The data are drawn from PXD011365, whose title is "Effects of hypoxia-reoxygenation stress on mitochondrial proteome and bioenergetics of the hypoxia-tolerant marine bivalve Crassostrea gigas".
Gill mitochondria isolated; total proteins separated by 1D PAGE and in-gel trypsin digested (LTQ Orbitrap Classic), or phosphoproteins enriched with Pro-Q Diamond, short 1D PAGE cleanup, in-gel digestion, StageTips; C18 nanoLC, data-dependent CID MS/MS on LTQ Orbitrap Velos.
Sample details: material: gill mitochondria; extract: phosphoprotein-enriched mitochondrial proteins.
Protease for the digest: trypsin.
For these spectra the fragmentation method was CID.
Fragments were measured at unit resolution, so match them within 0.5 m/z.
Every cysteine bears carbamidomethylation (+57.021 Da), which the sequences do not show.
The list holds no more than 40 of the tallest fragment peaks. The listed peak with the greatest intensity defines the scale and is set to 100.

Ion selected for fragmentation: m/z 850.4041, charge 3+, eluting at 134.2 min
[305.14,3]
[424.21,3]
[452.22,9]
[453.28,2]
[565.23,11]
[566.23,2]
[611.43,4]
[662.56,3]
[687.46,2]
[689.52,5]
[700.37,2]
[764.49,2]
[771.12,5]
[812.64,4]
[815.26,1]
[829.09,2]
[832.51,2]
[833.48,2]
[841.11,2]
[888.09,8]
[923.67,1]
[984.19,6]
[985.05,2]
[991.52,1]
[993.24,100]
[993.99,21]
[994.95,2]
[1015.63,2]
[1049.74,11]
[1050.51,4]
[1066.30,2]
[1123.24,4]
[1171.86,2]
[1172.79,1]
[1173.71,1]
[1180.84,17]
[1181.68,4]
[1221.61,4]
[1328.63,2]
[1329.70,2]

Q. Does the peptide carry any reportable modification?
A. Yes, record acetylation on the N-terminus, oxidation on M1 and oxidation on M20.

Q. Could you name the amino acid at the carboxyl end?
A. Arginine [R].

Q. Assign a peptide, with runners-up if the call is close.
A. [+42.0106]-M[+15.9949]DFLPISFYRPGYQAQGTPM[+15.9949]R
P(correct): 98%

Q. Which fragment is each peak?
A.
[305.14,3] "b2"
[424.21,3] "a3"
[452.22,9] "b3"
[453.28,2] "b3 iso1"
[565.23,11] "b4"
[566.23,2] "b4 iso1"
[611.43,4] "y11^2"
[662.56,3] "n/a"
[687.46,2] "y6-18"
[689.52,5] "y12^2"
[700.37,2] "y18^3"
[764.49,2] "n/a"
[771.12,5] "y13^2"
[812.64,4] "n/a"
[815.26,1] "n/a"
[829.09,2] "n/a"
[832.51,2] "n/a"
[833.48,2] "n/a"
[841.11,2] "n/a"
[888.09,8] "y15^2"
[923.67,1] "n/a"
[984.19,6] "y17-18^2"
[985.05,2] "n/a"
[991.52,1] "n/a"
[993.24,100] "y17^2"
[993.99,21] "n/a"
[994.95,2] "n/a"
[1015.63,2] "n/a"
[1049.74,11] "y18^2"
[1050.51,4] "n/a"
[1066.30,2] "n/a"
[1123.24,4] "y19^2"
[1171.86,2] "n/a"
[1172.79,1] "n/a"
[1173.71,1] "n/a"
[1180.84,17] "y20^2"
[1181.68,4] "n/a"
[1221.61,4] "y11"
[1328.63,2] "b10"
[1329.70,2] "b10 iso1"